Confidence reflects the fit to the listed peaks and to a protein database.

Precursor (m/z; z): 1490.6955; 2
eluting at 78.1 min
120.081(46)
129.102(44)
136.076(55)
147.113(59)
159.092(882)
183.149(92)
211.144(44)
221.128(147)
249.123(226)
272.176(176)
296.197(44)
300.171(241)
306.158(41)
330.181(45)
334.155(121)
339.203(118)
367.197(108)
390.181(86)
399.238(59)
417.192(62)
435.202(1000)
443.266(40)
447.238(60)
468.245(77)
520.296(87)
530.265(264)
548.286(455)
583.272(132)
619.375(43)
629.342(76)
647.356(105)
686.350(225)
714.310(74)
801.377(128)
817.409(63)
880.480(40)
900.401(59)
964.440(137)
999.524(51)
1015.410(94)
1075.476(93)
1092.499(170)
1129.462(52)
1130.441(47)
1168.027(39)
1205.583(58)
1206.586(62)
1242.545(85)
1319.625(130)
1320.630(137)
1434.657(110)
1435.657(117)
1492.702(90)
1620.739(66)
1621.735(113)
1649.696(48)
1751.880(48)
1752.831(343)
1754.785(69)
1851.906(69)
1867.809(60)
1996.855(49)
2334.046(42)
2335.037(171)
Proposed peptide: TFWLVPIQEDMWDNIQYDGVYGYK
Confidence: 99%
Not ruled out: none close
Modified residues: none
Chemical formula: C141H194N30O40S
Precursor error: -0.8 ppm
Explained intensity: 81%
Bond coverage: 15 of 23
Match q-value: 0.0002
Neutral mass: 2979.376 Da
Ions assigned: 120.081: imm. F; 129.102: y1-18; 136.076: imm. Y; 147.113: y1; 159.092: imm. W; 183.149: PI-28 internal; 211.144: PI internal; 221.128: a2; 249.123: b2; 272.176: WL-28 internal; 300.171: WL internal; 306.158: FW-28 internal; 334.155: FW internal; 339.203: PIQ internal; 367.197: y3; 399.238: WLV internal; 417.192: b3-18; 435.202: b3; 447.238: FWL internal; 468.245: PIQE internal; 520.296: a4; 530.265: y4; 548.286: b4; 583.272: PIQED internal; 629.342: b5-18; 647.356: b5; 686.350: y6; 714.310: PIQEDM internal; 801.377: y7; 964.440: y8; 1075.476: y9-17; 1092.499: y9; 1205.583: y10; 1206.586: y10 iso1; 1319.625: y11; 1320.630: y11 iso1; 1434.657: y12; 1435.657: y12 iso1; 1620.739: y13; 1621.735: y13 iso1; 2334.046: y19; 2335.037: b19-17

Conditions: The sample: organism: Metallosphaera javensis; material: whole cells; treatment: none (host monoculture). Proteins were proteolysed with trypsin. For these measurements the instrument was Orbitrap Exploris 480 and fragmentation was done by HCD.